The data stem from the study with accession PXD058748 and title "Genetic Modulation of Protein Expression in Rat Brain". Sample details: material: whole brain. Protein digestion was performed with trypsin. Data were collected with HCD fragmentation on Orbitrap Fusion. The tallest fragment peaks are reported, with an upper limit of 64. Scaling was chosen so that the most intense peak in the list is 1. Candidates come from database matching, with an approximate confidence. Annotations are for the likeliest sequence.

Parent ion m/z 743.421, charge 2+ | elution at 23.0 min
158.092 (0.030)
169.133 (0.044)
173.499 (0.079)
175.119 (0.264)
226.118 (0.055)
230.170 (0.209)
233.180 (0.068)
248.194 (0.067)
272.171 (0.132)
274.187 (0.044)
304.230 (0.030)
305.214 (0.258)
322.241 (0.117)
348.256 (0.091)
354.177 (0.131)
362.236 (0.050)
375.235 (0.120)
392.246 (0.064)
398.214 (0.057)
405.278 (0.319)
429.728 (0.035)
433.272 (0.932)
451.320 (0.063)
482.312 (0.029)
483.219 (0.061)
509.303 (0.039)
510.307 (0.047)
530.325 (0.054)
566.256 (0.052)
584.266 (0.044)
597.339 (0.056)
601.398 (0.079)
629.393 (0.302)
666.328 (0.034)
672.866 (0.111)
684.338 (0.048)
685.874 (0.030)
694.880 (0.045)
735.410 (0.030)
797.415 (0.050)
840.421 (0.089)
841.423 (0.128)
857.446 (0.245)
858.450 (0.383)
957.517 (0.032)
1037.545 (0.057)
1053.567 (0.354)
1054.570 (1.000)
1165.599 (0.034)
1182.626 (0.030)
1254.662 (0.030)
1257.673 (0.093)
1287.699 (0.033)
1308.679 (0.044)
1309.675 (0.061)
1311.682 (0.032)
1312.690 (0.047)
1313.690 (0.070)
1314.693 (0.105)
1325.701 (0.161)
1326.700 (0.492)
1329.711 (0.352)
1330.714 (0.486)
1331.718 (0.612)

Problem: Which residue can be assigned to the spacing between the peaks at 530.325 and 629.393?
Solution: A difference of 99.068 is observed; it matches valine (V), residue mass 99.068.

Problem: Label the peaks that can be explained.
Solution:
175.119 y1 +R
274.187 y2 +V
375.235 y3 +T
857.446 y8
1053.567 y10 +PV
433.272 b1 +(+304.21)-Q
530.325 b2 +P
629.393 b3 +V
158.092 y1-NH3
840.421 y8-NH3
405.278 a1
601.398 a3
226.118 PGA internal
354.177 PGAQ internal
483.219 PGAQE internal
584.266 PGAQET internal
305.214 cleaved tag

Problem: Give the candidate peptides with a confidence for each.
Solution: (+304.21)-QPVPGAQETVR
P(correct): 0.99
Alternative assignments: -

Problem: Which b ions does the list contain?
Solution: b1, b2 and b3.

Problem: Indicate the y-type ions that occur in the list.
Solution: y1, y2, y3, y8 and y10.

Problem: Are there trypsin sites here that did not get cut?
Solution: No site was missed.